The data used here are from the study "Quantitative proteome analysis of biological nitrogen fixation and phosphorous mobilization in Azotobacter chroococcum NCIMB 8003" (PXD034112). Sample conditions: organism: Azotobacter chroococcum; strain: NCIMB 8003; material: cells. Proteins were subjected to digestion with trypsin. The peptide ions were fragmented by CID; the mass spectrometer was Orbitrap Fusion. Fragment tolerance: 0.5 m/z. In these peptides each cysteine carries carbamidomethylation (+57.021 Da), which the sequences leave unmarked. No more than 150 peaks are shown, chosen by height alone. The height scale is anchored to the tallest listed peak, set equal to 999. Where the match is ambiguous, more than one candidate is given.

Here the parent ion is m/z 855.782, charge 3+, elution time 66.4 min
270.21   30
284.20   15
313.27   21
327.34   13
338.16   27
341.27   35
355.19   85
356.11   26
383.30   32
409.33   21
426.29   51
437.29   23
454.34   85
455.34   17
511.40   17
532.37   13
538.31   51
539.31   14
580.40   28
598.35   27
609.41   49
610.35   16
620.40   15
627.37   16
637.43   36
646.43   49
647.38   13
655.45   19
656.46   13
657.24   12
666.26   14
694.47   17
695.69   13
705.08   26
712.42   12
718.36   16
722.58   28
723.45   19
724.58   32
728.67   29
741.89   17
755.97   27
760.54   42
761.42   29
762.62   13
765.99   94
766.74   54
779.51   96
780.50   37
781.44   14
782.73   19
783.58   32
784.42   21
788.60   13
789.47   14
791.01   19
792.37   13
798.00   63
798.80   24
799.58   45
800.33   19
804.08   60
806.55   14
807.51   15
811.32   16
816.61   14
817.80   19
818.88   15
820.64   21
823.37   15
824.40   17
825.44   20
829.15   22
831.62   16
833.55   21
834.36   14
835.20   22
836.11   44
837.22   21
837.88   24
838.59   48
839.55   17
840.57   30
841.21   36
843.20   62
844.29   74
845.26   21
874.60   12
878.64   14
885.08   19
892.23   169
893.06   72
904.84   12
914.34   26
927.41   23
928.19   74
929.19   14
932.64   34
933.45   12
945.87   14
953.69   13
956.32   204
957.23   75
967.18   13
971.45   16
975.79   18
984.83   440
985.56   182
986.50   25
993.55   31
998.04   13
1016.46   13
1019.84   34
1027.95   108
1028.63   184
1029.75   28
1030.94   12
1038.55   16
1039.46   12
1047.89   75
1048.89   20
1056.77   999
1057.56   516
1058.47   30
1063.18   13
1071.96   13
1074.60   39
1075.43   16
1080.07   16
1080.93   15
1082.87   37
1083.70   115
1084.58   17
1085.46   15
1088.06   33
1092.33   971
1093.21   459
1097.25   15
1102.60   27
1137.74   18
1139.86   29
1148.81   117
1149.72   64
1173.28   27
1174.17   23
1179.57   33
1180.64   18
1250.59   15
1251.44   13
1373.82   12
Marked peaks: 646.43 y5, 1074.60 y9, 724.58 y12++, 892.23 y15++, 956.32 y17++, 984.83 y18++, 1027.95 y19++, 1056.77 y20++, 1092.33 y21++, 1148.81 y22++, 765.99 y22+++, 270.21 b3, 383.30 b4, 454.34 b5, 598.35 b7, 783.58 b10, 355.19 a4, 455.34 b5 M+1, 647.38 y5 M+1, 784.42 b10 M+1, 1075.43 y9 M+1
First choice: VGLIAGSGGASTFNQMEALDTLREK 99%
PTMs: none
Cleavages seen: 10 of 24
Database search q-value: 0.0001